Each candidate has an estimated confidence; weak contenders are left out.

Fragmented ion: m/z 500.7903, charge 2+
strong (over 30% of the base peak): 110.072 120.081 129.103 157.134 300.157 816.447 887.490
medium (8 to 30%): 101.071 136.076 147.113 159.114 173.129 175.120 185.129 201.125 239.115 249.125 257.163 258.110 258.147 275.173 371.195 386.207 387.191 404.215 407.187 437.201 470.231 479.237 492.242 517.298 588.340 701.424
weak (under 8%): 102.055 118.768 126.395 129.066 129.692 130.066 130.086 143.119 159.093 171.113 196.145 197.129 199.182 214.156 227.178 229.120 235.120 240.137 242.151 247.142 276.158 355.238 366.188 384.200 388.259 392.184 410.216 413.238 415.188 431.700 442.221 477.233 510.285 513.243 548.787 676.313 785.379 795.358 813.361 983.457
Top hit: IADLALQEK, probability 99%
Formula: C44H77N11O15; Share of listed intensity explained: 42%; Bond coverage: 8 of 8; Protein match: ATPase expression protein 2, mitochondrial (AEP2, P22136); Organism: Saccharomyces cerevisiae; Measured neutral mass: 999.566 Da
What each peak is: immonium Q 101.071 | immonium E 102.055 | y1-18 129.103 | y1-17 130.086 | y1 147.113 | a2 157.134 | b2 185.129 | y2-18 258.147 | y2 276.158 | b3 300.157 | int LQE 371.195 | y3-18 386.207 | y3-17 387.191 | y3 404.215 | b4 413.238 | y4 517.298 | y5 588.340 | y6 701.424 | y7 816.447 | y8 887.490

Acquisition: The analysed material came from Saccharomyces cerevisiae. Recorded for this sample: material: mitochondria; genotype: wild type; method: Orbitrap Exploris 480, DDA positive mode. Proteolysis was carried out with trypsin. Fragmentation: HCD.